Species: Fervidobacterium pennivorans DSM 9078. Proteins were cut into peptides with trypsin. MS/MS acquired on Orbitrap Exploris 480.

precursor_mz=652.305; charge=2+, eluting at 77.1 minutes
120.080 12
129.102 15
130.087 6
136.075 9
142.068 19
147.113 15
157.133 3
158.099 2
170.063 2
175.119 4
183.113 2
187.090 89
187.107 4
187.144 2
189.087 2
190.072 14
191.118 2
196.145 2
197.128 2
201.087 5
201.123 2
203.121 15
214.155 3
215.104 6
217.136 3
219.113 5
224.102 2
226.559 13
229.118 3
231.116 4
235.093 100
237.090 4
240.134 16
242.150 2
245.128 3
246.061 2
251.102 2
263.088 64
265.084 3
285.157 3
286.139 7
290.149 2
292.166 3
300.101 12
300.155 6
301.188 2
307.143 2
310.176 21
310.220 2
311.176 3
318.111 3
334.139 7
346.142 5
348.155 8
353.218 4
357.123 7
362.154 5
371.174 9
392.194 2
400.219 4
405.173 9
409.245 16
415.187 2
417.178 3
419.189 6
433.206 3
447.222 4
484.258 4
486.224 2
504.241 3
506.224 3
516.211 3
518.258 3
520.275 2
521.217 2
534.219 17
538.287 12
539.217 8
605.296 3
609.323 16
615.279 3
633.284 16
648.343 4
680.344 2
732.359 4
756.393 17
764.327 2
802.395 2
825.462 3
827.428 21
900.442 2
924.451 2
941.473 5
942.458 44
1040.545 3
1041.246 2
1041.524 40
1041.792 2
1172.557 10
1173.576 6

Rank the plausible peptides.
MMVN[Deamidated]AFAEVYK
Estimated probability: 99%
Also possible: none found

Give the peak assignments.
ion	m/z
a2	235.093
b2	263.088
y8	942.458
y9	1041.524
y2	310.176
y7	827.428
y6	756.393
y3	409.245
y5	609.323
int. MV-CO	203.121
y1	147.113
y1-H2O	129.102
y4	538.287
F immonium	120.080
y10	1172.557
int. N[Deamidated]AFA	405.173
Y immonium	136.075
int. FAE	348.155
int. N[Deamidated]AF	334.139
int. VN[Deamidated]A	286.139
int. AEV	300.155
int. VN[Deamidated]	215.104
y1-NH3	130.087
int. AFAE	419.189
int. AF	219.113
b3	362.154
int. MVN[Deamidated]	346.142
int. AE	201.087
int. FAEV	447.222
int. MV	231.116
int. VN[Deamidated]-CO	187.107
y2-H2O	292.166
int. EV	229.118
int. VN[Deamidated]AF	433.206
int. MVN[Deamidated]A	417.178
y8-H2O	924.451
int. EV-CO	201.123
int. AF-CO	191.118
int. AFA	290.149
y4-H2O	520.275

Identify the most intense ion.
Identity of m/z 235.093: a2 - the first 2 residues (MM), charge 1+, minus CO.

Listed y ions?
y1, y2, y3, y4, y5, y6, y7, y8, y9 and y10.